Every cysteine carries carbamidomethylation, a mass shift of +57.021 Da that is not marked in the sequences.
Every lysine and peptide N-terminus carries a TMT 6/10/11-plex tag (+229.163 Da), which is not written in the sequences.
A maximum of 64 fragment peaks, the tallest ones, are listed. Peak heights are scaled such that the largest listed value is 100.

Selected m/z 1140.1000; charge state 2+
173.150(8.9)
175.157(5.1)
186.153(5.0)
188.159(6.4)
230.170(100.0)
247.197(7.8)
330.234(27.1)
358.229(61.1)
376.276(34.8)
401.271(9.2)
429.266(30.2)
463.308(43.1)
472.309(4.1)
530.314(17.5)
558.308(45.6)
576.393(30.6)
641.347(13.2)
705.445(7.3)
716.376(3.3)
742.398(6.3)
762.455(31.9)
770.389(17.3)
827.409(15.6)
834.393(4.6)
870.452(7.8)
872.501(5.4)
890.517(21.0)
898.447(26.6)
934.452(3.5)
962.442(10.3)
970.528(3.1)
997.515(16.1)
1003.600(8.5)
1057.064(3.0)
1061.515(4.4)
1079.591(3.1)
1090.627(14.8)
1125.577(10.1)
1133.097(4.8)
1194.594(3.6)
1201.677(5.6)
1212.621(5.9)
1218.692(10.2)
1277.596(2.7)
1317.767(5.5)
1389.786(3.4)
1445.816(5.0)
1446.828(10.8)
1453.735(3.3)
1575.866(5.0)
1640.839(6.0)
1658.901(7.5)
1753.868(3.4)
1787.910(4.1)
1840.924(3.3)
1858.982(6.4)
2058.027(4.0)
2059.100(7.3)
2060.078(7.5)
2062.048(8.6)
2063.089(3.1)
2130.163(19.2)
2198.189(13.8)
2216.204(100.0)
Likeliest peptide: QAEM[Oxidation]EGAVQSIQGELSK (99%)
Modified residues: oxidation on M4 | Molecular formula: C90[13C]8H165N23[15N]2O34S | Bonds covered: 13 of 16 | Observed mass: 2278.185 Da
Assigned peaks:
230.170 → intact tag
330.234 → a1
358.229 → b1
376.276 → y1
401.271 → a2
429.266 → b2
463.308 → y2
530.314 → a3
558.308 → b3
576.393 → y3
641.347 → b4-CH4SO
762.455 → y5
770.389 → b5-CH4SO
827.409 → b6-CH4SO
834.393 → b5
872.501 → y6-H2O
890.517 → y6
898.447 → b7-CH4SO
934.452 → a7
962.442 → b7
997.515 → b8-CH4SO
1003.600 → y7
1061.515 → b8
1090.627 → y8
1125.577 → b9-CH4SO
1218.692 → y9
1317.767 → y10
1445.816 → y12

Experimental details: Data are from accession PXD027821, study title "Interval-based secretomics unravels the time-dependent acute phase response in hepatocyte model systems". Origin (species): Homo sapiens. Sample details: material: secretome (cell culture supernatant). Peptides were produced with trypsin as the protease. Analysis was carried out on Q Exactive.